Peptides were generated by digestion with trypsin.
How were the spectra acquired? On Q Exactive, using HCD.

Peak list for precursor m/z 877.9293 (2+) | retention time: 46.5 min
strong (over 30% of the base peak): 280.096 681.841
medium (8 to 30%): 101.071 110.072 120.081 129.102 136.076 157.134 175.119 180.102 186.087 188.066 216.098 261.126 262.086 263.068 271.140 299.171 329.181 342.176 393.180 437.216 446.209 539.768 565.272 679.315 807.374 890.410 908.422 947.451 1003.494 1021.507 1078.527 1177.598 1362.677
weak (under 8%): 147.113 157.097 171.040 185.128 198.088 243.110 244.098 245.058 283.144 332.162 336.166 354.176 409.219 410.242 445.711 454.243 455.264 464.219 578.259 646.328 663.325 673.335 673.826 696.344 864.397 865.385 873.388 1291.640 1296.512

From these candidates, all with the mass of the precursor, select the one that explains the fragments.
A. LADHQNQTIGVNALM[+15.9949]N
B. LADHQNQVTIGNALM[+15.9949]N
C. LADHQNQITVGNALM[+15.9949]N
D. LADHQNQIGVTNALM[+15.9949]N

A; LADHQNQTIGVNALM[+15.9949]N. Matched b and y ion counts: 18 for A, 14 for B, 15 for C and 14 for D.

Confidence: firm, 99%
Fragment annotation:
y2 280.096
y3 393.180
y4 464.219
y5 578.259
b2 185.128
b4 437.216
b5 565.272
b6 679.315
b7 807.374
b8 908.422
b9 1021.507
b10 1078.527
b10++ 539.768
b11 1177.598
b12 1291.640
b12++ 646.328
b13 1362.677
b13++ 681.841
y2-CH4SO 216.098
y2-H2O 262.086
y2-NH3 263.068
y3-CH4SO 329.181
y4-H2O 446.209
b8-H2O 890.410
b8-H2O++ 445.711
b9-H2O 1003.494
b13-NH3++ 673.335
a2 157.134
a4 409.219
internal GV-CO 129.102
internal GV 157.097
internal NA 186.087
internal QN 243.110
internal LM[+15.9949] 261.126
internal GVN 271.140
internal NAL 299.171
internal ALM[+15.9949] 332.162
internal GVNA 342.176
immonium Q 101.071
immonium H 110.072